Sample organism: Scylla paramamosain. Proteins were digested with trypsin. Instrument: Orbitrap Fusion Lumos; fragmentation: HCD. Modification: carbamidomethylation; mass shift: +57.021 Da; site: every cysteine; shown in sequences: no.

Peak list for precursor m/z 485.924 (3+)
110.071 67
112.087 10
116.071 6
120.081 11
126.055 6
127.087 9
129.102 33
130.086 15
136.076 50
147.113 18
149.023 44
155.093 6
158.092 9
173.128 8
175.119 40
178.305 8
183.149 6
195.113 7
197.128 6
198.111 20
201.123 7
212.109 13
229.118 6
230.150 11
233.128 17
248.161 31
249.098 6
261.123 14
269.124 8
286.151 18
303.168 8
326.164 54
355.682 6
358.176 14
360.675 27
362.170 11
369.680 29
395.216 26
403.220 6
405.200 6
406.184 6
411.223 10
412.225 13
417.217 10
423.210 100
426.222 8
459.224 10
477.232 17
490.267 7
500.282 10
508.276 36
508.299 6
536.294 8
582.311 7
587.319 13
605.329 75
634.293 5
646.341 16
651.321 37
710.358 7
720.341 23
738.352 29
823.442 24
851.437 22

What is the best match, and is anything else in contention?
REHIDSLPPYTK [0.99]

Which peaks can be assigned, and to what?
  147.113 y1
  248.161 y2
  411.223 y3
  508.276 y4
  605.329 y5
  303.168 y5++
  286.151 b2
  423.210 b3
  212.109 b3++
  536.294 b4
  651.321 b5
  326.164 b5++
  738.352 b6
  369.680 b6++
  851.437 b7
  426.222 b7++
  129.102 y1-H2O
  130.086 y1-NH3
  230.150 y2-H2O
  116.071 y2-NH3++
  490.267 y4-H2O
  587.319 y5-H2O
  269.124 b2-NH3
  405.200 b3-H2O
  406.184 b3-NH3
  634.293 b5-NH3
  720.341 b6-H2O
  360.675 b6-H2O++
  417.217 b7-H2O++
  395.216 a3
  508.299 a4
  710.358 a6
  823.442 a7
  173.128 int(SL-CO)
  195.113 int(PP)
  201.123 int(SL)
  229.118 int(ID)
  233.128 int(PY-CO)
  261.123 int(PY)
  358.176 int(PPY)
  362.170 int(PYT)
  459.224 int(PPYT)
  110.071 immonium H
  112.087 immonium R-NH3
  136.076 immonium Y

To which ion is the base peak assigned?
mz=423.210; ion=b3; description=the first 3 residues (REH), charge 1+

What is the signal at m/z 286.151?
The ion at m/z 286.151 is b2, corresponding to the first 2 residues (RE), charge 1+.

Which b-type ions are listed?
b2, b3, b4, b5, b6 and b7.